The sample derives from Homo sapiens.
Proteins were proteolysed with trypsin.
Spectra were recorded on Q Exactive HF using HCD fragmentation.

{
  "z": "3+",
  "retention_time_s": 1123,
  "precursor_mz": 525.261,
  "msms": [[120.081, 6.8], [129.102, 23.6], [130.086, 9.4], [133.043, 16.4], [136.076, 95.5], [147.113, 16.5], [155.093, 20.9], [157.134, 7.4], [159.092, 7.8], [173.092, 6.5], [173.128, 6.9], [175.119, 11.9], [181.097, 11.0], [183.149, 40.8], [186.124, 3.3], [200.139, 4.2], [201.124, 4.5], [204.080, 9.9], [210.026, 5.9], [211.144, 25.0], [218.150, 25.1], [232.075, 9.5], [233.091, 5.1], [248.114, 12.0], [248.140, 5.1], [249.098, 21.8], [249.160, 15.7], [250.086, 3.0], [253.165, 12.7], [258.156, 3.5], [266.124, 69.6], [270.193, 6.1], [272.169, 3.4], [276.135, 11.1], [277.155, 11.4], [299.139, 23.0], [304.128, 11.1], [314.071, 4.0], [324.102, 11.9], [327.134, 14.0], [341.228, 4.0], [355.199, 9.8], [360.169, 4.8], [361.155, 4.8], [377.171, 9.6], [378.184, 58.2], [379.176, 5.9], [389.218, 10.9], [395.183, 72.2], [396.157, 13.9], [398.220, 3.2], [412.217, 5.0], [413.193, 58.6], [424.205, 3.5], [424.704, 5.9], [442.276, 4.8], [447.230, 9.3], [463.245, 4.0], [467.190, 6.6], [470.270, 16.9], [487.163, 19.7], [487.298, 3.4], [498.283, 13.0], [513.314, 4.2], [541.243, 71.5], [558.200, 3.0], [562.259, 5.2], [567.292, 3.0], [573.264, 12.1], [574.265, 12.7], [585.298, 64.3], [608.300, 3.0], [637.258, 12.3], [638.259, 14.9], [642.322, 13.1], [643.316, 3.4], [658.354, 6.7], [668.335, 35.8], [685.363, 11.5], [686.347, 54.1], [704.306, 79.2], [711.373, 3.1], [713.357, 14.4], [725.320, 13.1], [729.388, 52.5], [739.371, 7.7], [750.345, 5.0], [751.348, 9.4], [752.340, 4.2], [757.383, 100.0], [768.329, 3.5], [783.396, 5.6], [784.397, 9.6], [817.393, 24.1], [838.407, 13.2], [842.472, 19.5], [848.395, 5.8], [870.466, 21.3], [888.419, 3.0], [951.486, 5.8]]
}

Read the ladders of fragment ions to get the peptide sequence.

Precursor m/z 525.261, charge 3+, neutral mass 1572.761 Da.

Starting from water plus a proton (19.018), the y series reads from the C-terminus:
y1 147.113: +128.095 = K
y2 218.150: +71.037 = A
y3 378.184: +160.034 = C(+57.02)
y4 541.243: +163.059 = Y
y5 704.306: +163.063 = Y
y6 817.393: +113.087 = L/I
y7 888.419: +71.026 = A
MH+ minus the last y ion: 685.35 = an unread stretch

The b ions, taken from the N-terminus, build up from a proton (1.007):
b2 270.193: +269.186 = a gap, perhaps L/I + R
b3 341.228: +71.035 = A
b4 470.270: +129.042 = E
b5 585.298: +115.028 = D
b6 686.347: +101.049 = T
b7 757.383: +71.036 = A
b8 870.466: +113.083 = L/I

What the steps support is {269.186}AEDTALYYC(cam)AK; they leave the rest open. I and L are not distinguished.

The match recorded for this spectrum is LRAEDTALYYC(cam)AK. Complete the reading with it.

269.186: LR, 269.185 by calculation
Peptide mass: 1572.761 Da (calculated).

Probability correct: 99%
What each peak is: 757.38 b(7), 136.08 imm(Y), 704.31 y(5), 541.24 y(4), 585.30 b(5), 378.18 y(3), 686.35 b(6), 729.39 a(7), 668.34 b(6)-H2O, 218.15 y(2), 817.39 y(6), 129.10 y(1)-H2O, 299.14 int YY-CO, 870.47 b(8), 487.16 int YYC(cam), 842.47 a(8), 470.27 b(4), 147.11 y(1), 133.04 imm(C(cam)), 249.16 int LY-CO, 327.13 int YY, 253.17 b(2)-NH3, 324.10 int YC(cam), 277.16 int LY, 204.08 int C(cam)A-CO, 232.08 int C(cam)A, 130.09 y(1)-NH3, 739.37 b(7)-H2O, 658.35 a(6), 173.09 int TA, 270.19 b(2), 442.28 a(4), 361.16 y(3)-NH3, 360.17 y(3)-H2O, 201.12 y(2)-NH3, 200.14 y(2)-H2O, 341.23 b(3), 558.20 int YYC(cam)A, 567.29 b(5)-H2O, 888.42 y(7)